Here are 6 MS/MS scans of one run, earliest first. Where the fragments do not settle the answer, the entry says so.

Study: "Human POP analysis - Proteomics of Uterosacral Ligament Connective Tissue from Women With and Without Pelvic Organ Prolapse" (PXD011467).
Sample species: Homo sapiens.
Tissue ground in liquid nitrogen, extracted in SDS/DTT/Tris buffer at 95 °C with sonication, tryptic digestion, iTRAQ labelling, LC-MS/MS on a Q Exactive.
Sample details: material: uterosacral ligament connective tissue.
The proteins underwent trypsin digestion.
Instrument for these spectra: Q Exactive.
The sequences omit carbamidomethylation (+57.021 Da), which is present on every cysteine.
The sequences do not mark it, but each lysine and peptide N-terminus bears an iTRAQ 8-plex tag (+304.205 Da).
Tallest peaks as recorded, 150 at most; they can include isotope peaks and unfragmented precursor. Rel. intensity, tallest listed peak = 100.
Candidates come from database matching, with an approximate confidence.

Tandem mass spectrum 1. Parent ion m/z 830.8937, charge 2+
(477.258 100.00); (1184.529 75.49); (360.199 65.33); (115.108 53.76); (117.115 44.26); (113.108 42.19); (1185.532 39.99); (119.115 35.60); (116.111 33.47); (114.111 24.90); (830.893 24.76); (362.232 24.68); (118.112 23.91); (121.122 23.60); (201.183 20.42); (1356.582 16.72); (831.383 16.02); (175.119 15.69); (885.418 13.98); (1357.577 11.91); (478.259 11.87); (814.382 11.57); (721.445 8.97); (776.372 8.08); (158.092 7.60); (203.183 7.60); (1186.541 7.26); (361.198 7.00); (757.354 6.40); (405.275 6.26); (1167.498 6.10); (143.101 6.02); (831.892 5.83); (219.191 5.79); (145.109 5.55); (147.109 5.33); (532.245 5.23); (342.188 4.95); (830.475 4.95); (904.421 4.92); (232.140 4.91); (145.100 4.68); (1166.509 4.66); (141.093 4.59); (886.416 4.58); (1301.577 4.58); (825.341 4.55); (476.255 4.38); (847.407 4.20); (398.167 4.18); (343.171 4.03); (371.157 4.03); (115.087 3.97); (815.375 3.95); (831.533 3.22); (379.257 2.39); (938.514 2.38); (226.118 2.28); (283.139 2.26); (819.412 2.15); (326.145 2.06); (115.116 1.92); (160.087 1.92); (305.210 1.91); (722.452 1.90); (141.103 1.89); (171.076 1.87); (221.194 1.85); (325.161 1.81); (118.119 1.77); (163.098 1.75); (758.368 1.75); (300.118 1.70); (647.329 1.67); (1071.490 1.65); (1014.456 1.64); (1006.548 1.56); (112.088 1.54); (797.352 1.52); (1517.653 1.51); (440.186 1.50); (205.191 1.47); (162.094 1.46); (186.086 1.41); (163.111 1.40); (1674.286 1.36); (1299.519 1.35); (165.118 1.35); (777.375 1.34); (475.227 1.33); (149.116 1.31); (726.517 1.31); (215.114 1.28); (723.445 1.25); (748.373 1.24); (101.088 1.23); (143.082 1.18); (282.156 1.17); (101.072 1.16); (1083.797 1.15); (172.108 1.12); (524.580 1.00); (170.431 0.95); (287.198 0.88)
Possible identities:
- GDP[Oxidation]GEAGPQGDQGR	90%
Peak labels:
mz,ion
101.072,immonium Q
112.088,immonium R-NH3
113.108,reporter
114.111,reporter
115.108,reporter
115.116,reporter
116.111,reporter
117.115,reporter
118.112,reporter
118.119,reporter
119.115,reporter
121.122,reporter
143.082,internal-P[Oxidation]G-CO
158.092,y1-NH3
171.076,internal-P[Oxidation]G
175.119,y1
186.086,internal-QG
215.114,y2-NH3
226.118,internal-PQ
232.140,y2
283.139,internal-GPQ
300.118,internal-P[Oxidation]GE
305.210,cleaved tag
342.188,y3-H2O
343.171,y3-NH3
360.199,y3
362.232,b1
371.157,internal-P[Oxidation]GEA
398.167,internal-PQGD
475.227,y4
477.258,b2
478.259,b2 isotope
532.245,y5
647.329,b4
748.373,a5
757.354,y7
758.368,b5-H2O
776.372,b5
777.375,b5 isotope
797.352,y8-NH3
814.382,y8
819.412,a6
830.893,precursor^2+
847.407,b6
885.418,y9
886.416,y9 isotope
904.421,b7
1014.456,y10
1071.490,y11
1166.509,y12-H2O
1167.498,y12-NH3
1184.529,y12
1185.532,y12 isotope
1186.541,y12 2nd isotope
1301.577,b11

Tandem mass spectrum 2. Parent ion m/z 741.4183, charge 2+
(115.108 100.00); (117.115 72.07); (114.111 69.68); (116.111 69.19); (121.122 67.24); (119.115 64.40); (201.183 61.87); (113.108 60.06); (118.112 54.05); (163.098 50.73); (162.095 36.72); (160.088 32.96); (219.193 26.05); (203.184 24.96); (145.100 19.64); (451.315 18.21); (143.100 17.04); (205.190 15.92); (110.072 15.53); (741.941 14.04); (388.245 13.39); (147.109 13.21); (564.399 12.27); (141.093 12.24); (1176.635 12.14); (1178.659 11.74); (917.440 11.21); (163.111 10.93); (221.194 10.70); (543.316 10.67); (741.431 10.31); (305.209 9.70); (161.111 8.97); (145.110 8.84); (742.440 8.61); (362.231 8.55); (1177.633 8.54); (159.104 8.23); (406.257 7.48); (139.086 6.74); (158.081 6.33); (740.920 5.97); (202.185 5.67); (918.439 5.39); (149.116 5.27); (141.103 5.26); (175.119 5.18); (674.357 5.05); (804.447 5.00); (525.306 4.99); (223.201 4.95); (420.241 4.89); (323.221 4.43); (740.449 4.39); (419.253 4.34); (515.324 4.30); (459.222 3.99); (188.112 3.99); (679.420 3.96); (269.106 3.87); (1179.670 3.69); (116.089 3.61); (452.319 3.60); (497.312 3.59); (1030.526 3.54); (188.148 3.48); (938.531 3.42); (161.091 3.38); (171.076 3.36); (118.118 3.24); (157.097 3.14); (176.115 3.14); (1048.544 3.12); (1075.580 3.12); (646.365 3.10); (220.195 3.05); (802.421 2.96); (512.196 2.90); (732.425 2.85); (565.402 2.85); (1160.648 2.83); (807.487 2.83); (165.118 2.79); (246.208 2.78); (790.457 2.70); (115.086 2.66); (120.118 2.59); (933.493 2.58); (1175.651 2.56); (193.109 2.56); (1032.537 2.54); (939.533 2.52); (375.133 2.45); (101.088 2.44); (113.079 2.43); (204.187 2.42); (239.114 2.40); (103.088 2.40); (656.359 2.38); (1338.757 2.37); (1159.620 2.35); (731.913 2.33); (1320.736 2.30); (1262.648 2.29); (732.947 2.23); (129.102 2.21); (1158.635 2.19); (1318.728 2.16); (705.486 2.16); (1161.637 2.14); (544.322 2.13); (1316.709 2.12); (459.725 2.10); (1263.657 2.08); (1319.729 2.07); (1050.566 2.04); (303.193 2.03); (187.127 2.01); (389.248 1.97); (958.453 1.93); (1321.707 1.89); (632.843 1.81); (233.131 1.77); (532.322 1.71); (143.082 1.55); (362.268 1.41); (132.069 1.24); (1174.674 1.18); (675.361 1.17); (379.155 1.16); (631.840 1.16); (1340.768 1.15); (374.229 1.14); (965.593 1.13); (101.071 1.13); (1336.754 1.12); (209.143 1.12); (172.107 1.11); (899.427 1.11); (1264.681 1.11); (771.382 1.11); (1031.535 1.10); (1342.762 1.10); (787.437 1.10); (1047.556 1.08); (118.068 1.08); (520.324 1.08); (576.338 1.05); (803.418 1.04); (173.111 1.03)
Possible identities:
- THMQDLK isolated at M+1	99%
Peak labels:
mz,ion
101.071,immonium Q
110.072,immonium H
113.108,reporter
114.111,reporter
115.108,reporter
116.111,reporter
117.115,reporter
118.112,reporter
118.118,reporter
119.115,reporter
120.118,reporter
121.122,reporter
305.209,cleaved tag
406.257,b1
451.315,y1
452.319,y1 isotope
459.222,b5^2+
459.725,b5^2+ isotope
515.324,a2
525.306,b2-H2O
543.316,b2
544.322,b2 isotope
564.399,y2
565.402,y2 isotope
646.365,a3
674.357,b3
675.361,b3 isotope
679.420,y3
731.913,precursor-H2O^2+
740.920,precursor^2+
790.457,y4-NH3
802.421,b4
803.418,b4 isotope
807.487,y4
899.427,b5-H2O
917.440,b5
918.439,b5 isotope
938.531,y5
939.533,y5 isotope
1030.526,b6
1031.535,b6 isotope
1075.580,y6

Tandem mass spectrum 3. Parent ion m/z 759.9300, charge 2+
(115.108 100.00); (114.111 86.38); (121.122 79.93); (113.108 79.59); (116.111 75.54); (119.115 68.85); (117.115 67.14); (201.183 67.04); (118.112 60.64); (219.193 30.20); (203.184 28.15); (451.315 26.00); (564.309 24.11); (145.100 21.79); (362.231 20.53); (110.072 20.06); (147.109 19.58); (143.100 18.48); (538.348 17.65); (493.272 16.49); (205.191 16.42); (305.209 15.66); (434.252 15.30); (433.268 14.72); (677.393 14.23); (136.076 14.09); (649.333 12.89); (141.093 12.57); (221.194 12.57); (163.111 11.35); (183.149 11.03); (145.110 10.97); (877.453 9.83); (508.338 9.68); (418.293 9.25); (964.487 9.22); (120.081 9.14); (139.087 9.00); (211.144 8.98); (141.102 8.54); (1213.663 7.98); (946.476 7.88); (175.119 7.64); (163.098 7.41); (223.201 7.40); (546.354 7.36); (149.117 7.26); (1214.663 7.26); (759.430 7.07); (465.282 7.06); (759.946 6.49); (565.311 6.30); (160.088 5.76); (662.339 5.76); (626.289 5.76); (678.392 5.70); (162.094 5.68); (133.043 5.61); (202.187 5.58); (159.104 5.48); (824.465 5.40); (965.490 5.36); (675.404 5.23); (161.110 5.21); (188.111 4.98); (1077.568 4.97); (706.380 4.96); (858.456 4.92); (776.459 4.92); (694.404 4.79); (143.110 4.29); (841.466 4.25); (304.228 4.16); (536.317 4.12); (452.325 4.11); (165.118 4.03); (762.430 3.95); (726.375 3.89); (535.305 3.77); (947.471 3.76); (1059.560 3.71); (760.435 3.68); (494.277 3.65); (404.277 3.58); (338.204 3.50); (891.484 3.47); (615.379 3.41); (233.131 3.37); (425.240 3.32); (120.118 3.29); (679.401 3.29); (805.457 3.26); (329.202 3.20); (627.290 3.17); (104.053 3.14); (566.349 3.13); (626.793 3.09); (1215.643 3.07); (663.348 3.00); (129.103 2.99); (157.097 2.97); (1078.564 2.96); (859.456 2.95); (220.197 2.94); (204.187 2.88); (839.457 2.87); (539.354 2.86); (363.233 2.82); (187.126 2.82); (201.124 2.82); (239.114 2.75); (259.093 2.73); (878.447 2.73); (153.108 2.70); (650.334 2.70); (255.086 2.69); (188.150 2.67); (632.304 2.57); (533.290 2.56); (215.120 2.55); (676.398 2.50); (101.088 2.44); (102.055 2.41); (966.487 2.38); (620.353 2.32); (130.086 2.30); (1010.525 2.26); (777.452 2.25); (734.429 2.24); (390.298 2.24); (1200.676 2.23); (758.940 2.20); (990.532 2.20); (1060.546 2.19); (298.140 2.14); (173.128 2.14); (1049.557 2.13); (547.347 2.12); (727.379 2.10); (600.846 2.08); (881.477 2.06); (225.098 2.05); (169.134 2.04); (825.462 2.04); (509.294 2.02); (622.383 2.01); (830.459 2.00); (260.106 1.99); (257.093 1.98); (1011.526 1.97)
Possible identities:
- GMALFGEGK isolated at M+1	99%
Peak labels:
mz,ion
102.055,immonium E
104.053,immonium M
113.108,reporter
114.111,reporter
115.108,reporter
116.111,reporter
117.115,reporter
118.112,reporter
119.115,reporter
120.118,reporter
121.122,reporter
305.209,cleaved tag
362.231,b1
363.233,b1 isotope
451.315,y1
465.282,a2
493.272,b2
494.277,b2 isotope
508.338,y2
536.317,a3
564.309,b3
565.311,b3 isotope
620.353,y3-NH3
676.398,y4-H2O
677.393,b4
678.392,b4 isotope
679.401,b4 2nd isotope
694.404,y4
759.430,precursor^2+
824.465,b5
825.462,b5 isotope
841.466,y5
881.477,b6
1010.525,b7
1011.526,b7 isotope

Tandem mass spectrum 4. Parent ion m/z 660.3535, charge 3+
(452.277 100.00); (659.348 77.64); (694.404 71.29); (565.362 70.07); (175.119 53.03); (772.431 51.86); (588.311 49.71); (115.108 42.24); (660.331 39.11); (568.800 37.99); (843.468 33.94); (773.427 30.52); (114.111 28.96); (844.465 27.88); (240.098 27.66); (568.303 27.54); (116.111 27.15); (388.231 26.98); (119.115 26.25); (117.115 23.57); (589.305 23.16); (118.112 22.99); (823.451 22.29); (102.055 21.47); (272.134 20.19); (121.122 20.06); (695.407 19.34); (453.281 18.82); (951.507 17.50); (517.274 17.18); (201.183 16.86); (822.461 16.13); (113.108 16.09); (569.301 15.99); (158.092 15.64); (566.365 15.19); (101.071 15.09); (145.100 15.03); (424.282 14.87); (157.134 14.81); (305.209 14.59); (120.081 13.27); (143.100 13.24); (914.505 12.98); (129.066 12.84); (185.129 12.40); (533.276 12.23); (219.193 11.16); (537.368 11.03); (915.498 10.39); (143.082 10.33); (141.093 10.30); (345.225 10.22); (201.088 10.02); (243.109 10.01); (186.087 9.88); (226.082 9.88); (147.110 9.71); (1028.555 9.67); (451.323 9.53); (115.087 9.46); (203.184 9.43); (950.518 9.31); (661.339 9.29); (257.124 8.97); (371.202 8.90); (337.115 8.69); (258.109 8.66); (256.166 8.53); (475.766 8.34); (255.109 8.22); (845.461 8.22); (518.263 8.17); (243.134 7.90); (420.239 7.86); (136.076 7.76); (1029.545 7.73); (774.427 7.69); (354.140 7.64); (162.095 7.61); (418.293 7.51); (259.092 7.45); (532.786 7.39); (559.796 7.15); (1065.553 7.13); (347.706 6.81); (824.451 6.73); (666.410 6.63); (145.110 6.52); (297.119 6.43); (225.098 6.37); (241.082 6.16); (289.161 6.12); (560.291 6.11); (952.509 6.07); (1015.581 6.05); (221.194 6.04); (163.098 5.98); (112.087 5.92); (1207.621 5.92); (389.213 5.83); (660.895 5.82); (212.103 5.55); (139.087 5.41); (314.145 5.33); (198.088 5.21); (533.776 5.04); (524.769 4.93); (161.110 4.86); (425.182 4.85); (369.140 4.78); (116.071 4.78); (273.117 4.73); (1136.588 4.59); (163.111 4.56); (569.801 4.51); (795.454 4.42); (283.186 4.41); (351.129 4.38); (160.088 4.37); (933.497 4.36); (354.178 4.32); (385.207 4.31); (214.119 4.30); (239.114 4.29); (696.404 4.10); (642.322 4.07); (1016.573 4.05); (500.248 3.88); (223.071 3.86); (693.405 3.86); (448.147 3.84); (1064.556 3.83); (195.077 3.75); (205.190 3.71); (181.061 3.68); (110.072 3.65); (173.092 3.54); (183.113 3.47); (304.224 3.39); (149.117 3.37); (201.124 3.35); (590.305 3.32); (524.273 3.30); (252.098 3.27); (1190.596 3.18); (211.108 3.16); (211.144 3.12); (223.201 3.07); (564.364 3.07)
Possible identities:
- FLEQ[Deamidated]QNAALAAEVNR	40%
- FLEQQ[Deamidated]NAALAAEVNR	30%
- FLEQQN[Deamidated]AALAAEVNR	30%
Peak labels (best match):
mz,ion
101.071,immonium Q
102.055,immonium E
112.087,immonium R-NH3
113.108,reporter
114.111,reporter
115.087,internal-AA-CO
115.108,reporter
116.111,reporter
117.115,reporter
118.112,reporter
119.115,reporter
121.122,reporter
143.082,internal-AA
157.134,internal-AL-CO
158.092,y1-NH3
173.092,internal-AE-CO
175.119,y1
185.129,internal-AL
186.087,internal-NA
201.088,internal-AE
214.119,internal-VN
241.082,internal-EQ[Deamidated]-H2O
243.109,internal-QN
243.134,internal-LE
256.166,internal-AAL
257.124,internal-NAA
258.109,internal-Q[Deamidated]Q
259.092,internal-EQ[Deamidated]
272.134,y2-NH3
289.161,y2
314.145,internal-QNA
371.202,y3-NH3
385.207,internal-LAAE
388.231,y3
424.282,a1
452.277,b1
453.281,b1 isotope
500.248,y4-NH3
517.274,y4
537.368,a2
565.362,b2
566.365,b2 isotope
588.311,y5
642.322,y6-NH3
666.410,a3
694.404,b3
695.407,b3 isotope
696.404,b3 2nd isotope
772.431,y7
795.454,a4
823.451,b4
824.451,b4 isotope
843.468,y8
844.465,y8 isotope
845.461,y8 2nd isotope
914.505,y9
933.497,b5-H2O
951.507,b5
952.509,b5 isotope
1028.555,y10
1065.553,b6
1136.588,b7
1190.596,b8-NH3
1207.621,b8

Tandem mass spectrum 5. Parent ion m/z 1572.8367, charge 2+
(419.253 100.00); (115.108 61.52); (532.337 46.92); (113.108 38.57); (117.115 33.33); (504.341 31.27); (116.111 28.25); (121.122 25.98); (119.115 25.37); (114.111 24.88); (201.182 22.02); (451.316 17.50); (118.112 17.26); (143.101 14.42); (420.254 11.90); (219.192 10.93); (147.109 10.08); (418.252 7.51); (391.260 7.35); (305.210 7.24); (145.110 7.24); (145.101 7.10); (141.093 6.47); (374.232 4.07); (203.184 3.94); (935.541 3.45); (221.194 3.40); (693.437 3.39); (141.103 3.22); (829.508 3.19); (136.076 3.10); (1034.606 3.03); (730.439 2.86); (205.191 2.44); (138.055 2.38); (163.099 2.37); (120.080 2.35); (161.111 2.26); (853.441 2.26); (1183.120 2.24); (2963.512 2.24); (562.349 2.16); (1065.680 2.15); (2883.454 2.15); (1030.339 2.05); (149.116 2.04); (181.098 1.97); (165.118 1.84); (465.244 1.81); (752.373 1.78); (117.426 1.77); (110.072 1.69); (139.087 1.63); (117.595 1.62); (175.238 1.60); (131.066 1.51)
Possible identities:
- NIPTVNENLENYYLEVNQLEK	90%
Peak labels:
mz,ion
113.108,reporter
114.111,reporter
115.108,reporter
116.111,reporter
117.115,reporter
118.112,reporter
119.115,reporter
121.122,reporter
136.076,immonium Y
305.210,cleaved tag
391.260,a1
419.253,b1
420.254,b1 isotope
451.316,y1
504.341,a2
532.337,b2
562.349,y2-H2O
693.437,y3
730.439,b4
829.508,b5
935.541,y5
1034.606,y6

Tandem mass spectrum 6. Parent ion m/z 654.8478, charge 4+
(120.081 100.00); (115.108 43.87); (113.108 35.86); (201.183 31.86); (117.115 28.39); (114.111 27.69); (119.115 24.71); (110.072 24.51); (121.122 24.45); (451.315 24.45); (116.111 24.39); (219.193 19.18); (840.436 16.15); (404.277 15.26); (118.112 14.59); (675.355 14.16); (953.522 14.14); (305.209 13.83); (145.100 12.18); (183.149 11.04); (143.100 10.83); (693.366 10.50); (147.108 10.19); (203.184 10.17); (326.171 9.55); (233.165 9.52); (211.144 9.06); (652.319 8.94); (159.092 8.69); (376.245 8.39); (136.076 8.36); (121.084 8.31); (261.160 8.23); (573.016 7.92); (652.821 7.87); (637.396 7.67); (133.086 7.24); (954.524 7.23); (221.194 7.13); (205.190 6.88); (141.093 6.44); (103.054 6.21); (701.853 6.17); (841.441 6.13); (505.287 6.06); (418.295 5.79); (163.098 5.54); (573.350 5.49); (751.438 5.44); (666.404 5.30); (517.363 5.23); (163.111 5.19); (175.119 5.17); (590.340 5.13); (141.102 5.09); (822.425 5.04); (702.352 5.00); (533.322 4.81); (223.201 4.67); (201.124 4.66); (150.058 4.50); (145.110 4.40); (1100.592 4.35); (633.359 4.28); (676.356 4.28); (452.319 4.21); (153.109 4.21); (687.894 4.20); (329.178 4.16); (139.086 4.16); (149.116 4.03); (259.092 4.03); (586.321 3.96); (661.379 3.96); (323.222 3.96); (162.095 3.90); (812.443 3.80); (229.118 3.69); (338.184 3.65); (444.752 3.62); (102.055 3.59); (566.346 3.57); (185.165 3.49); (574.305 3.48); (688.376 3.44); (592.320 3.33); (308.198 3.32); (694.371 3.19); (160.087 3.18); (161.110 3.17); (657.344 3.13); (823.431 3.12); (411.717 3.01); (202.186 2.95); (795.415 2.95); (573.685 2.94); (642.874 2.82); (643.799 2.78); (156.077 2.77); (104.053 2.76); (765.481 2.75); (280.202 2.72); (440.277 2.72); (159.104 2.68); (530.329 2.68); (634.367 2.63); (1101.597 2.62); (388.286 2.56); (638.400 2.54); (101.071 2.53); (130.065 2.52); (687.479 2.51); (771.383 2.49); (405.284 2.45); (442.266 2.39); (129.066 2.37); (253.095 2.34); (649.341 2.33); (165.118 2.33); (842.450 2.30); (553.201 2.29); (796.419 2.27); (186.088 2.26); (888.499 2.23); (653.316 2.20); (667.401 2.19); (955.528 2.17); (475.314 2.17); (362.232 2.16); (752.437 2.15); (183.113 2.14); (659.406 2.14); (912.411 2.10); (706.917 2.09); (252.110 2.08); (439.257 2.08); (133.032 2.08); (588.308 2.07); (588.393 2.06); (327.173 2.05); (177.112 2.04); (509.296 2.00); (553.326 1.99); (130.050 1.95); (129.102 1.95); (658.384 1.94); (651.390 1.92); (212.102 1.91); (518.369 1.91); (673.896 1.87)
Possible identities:
- AESTFLFLVGQDDHNWK isolated at M+1	99%
Peak labels:
mz,ion
101.071,immonium Q
102.055,immonium E
110.072,immonium H
113.108,reporter
114.111,reporter
115.108,reporter
116.111,reporter
117.115,reporter
118.112,reporter
119.115,reporter
121.122,reporter
159.092,immonium W
305.209,cleaved tag
376.245,b1
444.752,y4^2+
451.315,y1
452.319,y1 isotope
505.287,b2
574.305,b3-H2O
592.320,b3
637.396,y2
638.400,y2 isotope
643.799,y8-NH3^2+
652.319,y8^2+
652.821,y8^2+ isotope
675.355,y14^3+
693.366,b4
694.371,b4 isotope
701.853,y9^2+
702.352,y9^2+ isotope
751.438,y3
752.437,y3 isotope
812.443,a5
822.425,b5-H2O
823.431,b5-H2O isotope
840.436,b5
841.441,b5 isotope
842.450,b5 2nd isotope
888.499,y4
953.522,b6
954.524,b6 isotope
955.528,b6 2nd isotope
1100.592,b7
1101.597,b7 isotope